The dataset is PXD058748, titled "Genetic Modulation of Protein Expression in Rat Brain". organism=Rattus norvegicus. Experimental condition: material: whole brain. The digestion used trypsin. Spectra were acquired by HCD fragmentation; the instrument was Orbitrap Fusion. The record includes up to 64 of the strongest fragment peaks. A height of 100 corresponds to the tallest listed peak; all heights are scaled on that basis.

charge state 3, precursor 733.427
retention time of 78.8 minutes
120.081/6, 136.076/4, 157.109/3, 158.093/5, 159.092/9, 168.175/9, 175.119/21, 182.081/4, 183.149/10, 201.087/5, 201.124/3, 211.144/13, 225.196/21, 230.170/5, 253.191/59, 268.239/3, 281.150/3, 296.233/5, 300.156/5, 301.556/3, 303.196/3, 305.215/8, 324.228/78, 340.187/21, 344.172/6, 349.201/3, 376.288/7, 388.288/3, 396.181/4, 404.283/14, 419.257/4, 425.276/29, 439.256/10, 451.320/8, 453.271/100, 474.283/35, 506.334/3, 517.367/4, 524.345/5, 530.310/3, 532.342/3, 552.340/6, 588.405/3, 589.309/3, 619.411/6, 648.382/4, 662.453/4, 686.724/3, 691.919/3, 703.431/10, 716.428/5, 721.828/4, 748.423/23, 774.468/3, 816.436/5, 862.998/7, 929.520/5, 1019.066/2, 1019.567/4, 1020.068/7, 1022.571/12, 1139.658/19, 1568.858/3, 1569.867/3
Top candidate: [TMTpro]-VLADAERPLLVQDLWR (firm)
Modified residues: a TMTpro tag on the N-terminus
Theoretical neutral mass: 2197.2544 Da
Share of listed intensity explained: 41%
Cleavages seen: 12 of 15
Neutral mass: 2197.259 Da
Residues whose order the peaks leave open: P8-L9, V11-Q12, L14-W15
Labelled peaks: 157.109 = y1-H2O, 158.093 = y1-NH3, 159.092 = imm. W, 175.119 = y1, 300.156 = internal LAD, 305.215 = whole tag, 324.228 = internal PLL, 344.172 = y2-NH3, 376.288 = a1, 404.283 = b1, 474.283 = y3, 517.367 = b2, 530.310 = b7++, 588.405 = b3, 589.309 = y4, 648.382 = y10++, 691.919 = b10++, 703.431 = b4, 748.423 = y12++, 774.468 = b5, 816.436 = y6, 862.998 = b13++, 929.520 = y7, 1139.658 = y9